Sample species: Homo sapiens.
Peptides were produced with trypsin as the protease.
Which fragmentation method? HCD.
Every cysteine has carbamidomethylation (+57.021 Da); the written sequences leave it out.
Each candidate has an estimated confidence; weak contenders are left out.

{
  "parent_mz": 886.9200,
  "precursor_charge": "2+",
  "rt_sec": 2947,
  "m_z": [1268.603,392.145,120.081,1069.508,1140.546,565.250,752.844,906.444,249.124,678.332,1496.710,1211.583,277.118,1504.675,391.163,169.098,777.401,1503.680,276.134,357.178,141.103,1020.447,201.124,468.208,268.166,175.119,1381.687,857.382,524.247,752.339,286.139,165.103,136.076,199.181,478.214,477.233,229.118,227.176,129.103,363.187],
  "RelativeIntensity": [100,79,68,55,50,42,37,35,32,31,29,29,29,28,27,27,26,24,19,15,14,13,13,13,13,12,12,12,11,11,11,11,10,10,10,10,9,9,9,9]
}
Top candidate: FQ[Deamidated]DLGAAYEVLSDSEK
Reliability: fairly confident, 85%
Other contenders: FQDLGAAYEVLSDSEK at M+1 [doubtful, 10%]
Either deamidation, or the instrument picked a heavier isotope.
Modifications: deamidation on Q2
Elemental formula: C78H117N17O30
Theoretical neutral mass: 1771.8152 Da
Matched intensity: 70%
Backbone bonds with an ion: 12 of 15
Protein's organism: Homo sapiens
Measured neutral mass: 1771.825 Da
Fragment matches (top candidate):
m/z 1268.60: y12
m/z 392.15: b3
m/z 120.08: Imm-F
m/z 1069.51: y9
m/z 1140.55: y10
m/z 565.25: y5
m/z 906.44: y8
m/z 249.12: a2
m/z 678.33: y6
m/z 1496.71: y14
m/z 1211.58: y11
m/z 277.12: b2
m/z 777.40: y7
m/z 357.18: internal DLGA
m/z 201.12: internal LS
m/z 1381.69: y13
m/z 286.14: internal DLG
m/z 136.08: Imm-Y
m/z 478.21: y4
m/z 229.12: internal DL
m/z 129.10: y1-H2O
m/z 363.19: y3